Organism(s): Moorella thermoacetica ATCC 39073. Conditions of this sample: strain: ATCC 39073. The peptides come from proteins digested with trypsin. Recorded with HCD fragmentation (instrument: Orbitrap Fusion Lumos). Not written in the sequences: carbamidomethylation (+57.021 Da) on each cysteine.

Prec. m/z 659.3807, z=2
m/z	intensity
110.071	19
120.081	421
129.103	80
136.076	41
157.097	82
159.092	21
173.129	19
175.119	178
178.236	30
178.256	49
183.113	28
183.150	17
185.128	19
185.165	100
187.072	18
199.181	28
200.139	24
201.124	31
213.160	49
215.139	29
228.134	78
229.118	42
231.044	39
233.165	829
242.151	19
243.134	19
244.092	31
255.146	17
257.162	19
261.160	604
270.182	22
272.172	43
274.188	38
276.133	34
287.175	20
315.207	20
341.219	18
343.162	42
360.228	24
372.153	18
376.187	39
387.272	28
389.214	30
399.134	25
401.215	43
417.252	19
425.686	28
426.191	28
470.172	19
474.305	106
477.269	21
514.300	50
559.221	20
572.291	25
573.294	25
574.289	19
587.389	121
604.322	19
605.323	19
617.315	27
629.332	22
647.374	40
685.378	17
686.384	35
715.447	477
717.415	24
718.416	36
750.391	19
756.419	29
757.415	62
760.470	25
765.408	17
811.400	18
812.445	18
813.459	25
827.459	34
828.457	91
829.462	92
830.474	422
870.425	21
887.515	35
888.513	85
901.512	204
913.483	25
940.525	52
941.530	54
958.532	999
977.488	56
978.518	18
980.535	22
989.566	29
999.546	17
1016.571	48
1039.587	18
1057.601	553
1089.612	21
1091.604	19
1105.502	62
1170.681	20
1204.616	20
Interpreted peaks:
y1 +R: 175.119
y2 +V: 274.188
y3 +L: 387.272
y4 +S: 474.305
y5 +L: 587.389
y7 +GA: 715.447
y8 +D: 830.474
y9 +A: 901.512
y10 +G: 958.532
y11 +V: 1057.601
y12 +L: 1170.681
b2 +FL: 261.160
b3 +V: 360.228
b4 +G: 417.252
y2-NH3: 257.162
y10-H2O: 940.525
y11-H2O: 1039.587
b10-H2O: 913.483
a2: 233.165
int. VG-CO: 129.103
int. VG: 157.097
int. LS-CO: 173.129
int. LS-H2O: 183.113
int. AL: 185.128
int. LV-CO: 185.165
int. AD: 187.072
int. LS: 201.124
int. LV: 213.160
int. VGA: 228.134
int. GAL: 242.151
int. GAD: 244.092
int. LVG: 270.182
int. LVGA: 341.219
int. VGAD: 343.162
Imm-F: 120.081
y10-H2O iso1: 941.530
Peptide: FLVGADGALSLVR
How sure: firm, 99%
PTMs: none | Precursor error: +1.2 ppm | Explained intensity: 74% | Cleavages seen: 11 of 12 | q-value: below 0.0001 | Precursor neutral mass: 1316.747 Da | Stretches of unproven order: G7-A8